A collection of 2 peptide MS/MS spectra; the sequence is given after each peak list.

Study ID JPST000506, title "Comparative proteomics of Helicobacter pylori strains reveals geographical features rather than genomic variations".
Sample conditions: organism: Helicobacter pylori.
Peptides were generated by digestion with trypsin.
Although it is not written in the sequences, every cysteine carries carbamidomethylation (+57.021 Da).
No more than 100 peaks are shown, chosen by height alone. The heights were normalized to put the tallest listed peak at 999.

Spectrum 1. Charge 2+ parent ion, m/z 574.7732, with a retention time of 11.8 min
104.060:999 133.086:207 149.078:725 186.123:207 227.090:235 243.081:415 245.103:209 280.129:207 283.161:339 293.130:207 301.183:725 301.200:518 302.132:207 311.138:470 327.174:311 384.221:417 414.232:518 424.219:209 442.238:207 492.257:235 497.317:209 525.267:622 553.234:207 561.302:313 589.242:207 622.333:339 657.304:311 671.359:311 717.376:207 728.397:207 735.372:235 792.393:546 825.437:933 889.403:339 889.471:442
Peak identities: y_3 (301.183), y_5 (561.302), y_7 (735.372), y_8 (792.393), y_2-18 (186.123), y_4-64 (384.221), y_8-64 (728.397), b_2-17 (243.081)
Sequences that fit:
1. MQPGSSIM[+15.9949]PGK (very likely)
Mods: oxidation on M8 | Organism: Helicobacter pylori

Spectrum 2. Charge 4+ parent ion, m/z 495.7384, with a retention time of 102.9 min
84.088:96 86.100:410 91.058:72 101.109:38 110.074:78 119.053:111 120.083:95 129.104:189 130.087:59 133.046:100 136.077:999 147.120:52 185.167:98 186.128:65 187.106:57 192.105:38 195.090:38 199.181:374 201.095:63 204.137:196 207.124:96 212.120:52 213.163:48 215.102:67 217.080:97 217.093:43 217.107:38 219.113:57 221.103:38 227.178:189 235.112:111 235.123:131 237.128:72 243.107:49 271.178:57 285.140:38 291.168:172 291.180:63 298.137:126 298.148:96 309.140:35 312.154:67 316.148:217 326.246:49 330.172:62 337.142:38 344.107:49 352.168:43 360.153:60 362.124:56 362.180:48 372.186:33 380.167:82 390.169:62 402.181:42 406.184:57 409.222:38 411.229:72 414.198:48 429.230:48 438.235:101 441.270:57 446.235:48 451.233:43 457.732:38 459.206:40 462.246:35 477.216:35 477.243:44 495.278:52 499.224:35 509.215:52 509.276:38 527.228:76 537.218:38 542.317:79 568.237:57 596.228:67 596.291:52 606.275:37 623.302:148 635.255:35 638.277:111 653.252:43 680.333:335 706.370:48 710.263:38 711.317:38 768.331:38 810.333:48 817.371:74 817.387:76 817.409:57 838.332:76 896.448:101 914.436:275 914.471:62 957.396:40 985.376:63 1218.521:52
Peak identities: y_2 (204.137), y_3 (291.168), y_4 (438.235), y_5 (509.276), y_8 (680.333), y_9 (817.387), y_10 (914.436), y_10^2 (457.732), y_13 (1218.521), y_14^2 (638.277), b_2 (227.178), b_3 (326.246), b_4 (441.270), b_5 (542.317), y_1-17 (130.087), y_2-17 (187.106), y_10-18 (896.448), a_2 (199.181), internal GGGA (243.107), internal VDT (316.148), internal PHGGG (406.184), imm H (110.074), imm F (120.083), imm Y (136.077)
Sequences that fit:
1. IIVDTYGGSCPHGGGAFSGK (near certain)
Mods: only the fixed ones | Organism: Helicobacter pylori